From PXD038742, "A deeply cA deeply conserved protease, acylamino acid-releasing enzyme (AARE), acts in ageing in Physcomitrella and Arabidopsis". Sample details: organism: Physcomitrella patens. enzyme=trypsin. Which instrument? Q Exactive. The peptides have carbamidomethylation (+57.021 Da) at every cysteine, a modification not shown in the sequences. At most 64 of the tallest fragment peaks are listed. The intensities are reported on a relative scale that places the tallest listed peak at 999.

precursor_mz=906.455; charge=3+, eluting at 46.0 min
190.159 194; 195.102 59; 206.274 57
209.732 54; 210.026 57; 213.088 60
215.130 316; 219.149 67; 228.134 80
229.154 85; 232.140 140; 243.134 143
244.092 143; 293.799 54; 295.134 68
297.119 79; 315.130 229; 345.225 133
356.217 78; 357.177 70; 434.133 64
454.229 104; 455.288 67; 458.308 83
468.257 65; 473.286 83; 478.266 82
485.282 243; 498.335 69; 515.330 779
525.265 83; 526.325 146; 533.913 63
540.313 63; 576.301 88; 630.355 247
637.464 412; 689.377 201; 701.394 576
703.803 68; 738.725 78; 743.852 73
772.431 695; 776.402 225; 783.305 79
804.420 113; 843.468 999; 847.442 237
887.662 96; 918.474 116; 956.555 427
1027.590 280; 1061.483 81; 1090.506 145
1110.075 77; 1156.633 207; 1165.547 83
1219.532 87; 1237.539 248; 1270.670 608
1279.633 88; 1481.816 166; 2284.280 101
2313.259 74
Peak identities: {"internal-IN": 228.134, "y2": 232.140, "internal-IE": 243.134, "internal-NE": 244.092, "internal-NEA-H2O": 297.119, "internal-NEA": 315.130, "y3": 345.225, "internal-LIE": 356.217, "internal-INE": 357.177, "internal-NGDM[+15.9949]": 434.133, "internal-PINE": 454.229, "b4": 455.288, "y4": 458.308, "y5": 515.330, "internal-PINEA": 525.265, "b5": 526.325, "y6": 630.355, "y7": 701.394, "y8": 772.431, "b7": 804.420, "y9": 843.468, "y10": 956.555, "y11": 1027.590, "b10": 1090.506, "y12": 1156.633, "b11-H2O": 1219.532, "b11": 1237.539, "y13": 1270.670}
Peptide call: VLIEAYDNGDM[+15.9949]PINEALAAADGILGR 0.99
Modified residues: oxidation on M11 | Calculated mass: 2716.3378 Da | Explained intensity: 63% | Precursor neutral mass: 2716.343 Da | Stretches of unproven order: V1-E4, Y6-D7, N8-D10, P12-I13, G25-R26